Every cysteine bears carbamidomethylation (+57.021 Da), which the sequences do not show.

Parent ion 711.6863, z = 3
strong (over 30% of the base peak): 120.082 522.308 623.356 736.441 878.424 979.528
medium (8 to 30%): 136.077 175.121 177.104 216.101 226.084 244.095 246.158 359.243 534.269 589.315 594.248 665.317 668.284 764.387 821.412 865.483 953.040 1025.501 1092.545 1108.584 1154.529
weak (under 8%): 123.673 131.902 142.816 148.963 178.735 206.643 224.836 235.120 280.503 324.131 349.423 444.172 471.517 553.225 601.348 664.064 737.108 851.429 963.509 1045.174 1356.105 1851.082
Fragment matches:
| m/z | ion |
|---|---|
| 175.12 | y1 +R |
| 246.16 | y2 +A |
| 359.24 | y3 +I |
| 522.31 | y4 +Y |
| 623.36 | y5 +T |
| 736.44 | y6 +L |
| 865.48 | y7 +E |
| 979.53 | y8 +N |
| 1108.58 | y9 +E |
| 534.27 | b5 |
| 665.32 | b6 +M |
| 764.39 | b7 +V |
| 821.41 | b8 +G |
| 878.42 | b9 +G |
| 1025.50 | b10 +F |
| 1154.53 | b11 +E |
| 216.10 | internal EN-CO |
| 226.08 | internal EN-H2O |
| 235.12 | internal PH |
| 244.10 | internal EN |
| 324.13 | internal HDA |
| 120.08 | imm(F) |
| 136.08 | imm(Y) |
Interpretation: LPHDAMVGGFENELTYIAR
P(correct): 0.99
Runners-up: none close
Mods: none
Formula: C95H145N25O29S
Calculated monoisotopic mass: 2132.0361 Da
Backbone bonds with an ion: 14 of 18
Species: Trichoplusia ni
Measured neutral mass: 2132.037 Da
Order not fixed by the main ion series: L1-A5

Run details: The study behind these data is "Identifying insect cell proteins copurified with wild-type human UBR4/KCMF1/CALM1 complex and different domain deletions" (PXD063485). Sample origin: Trichoplusia ni. Complexes overexpressed in High Five cells, purified by HisTrap and size-exclusion chromatography; in-solution urea denaturation, DTT/IAA, digestion with trypsin, LysC or AspN (semi-specific N-terminal search); Orbitrap Exploris 480. The sample: strain: High Five cells; material: purified recombinant human UBR4/KCMF1/CALM1 complex with copurified insect proteins; extract: HisTrap affinity and size-exclusion purification. The proteins had been digested by trypsin. MS2 spectra: HCD, acquired on Orbitrap Exploris 480.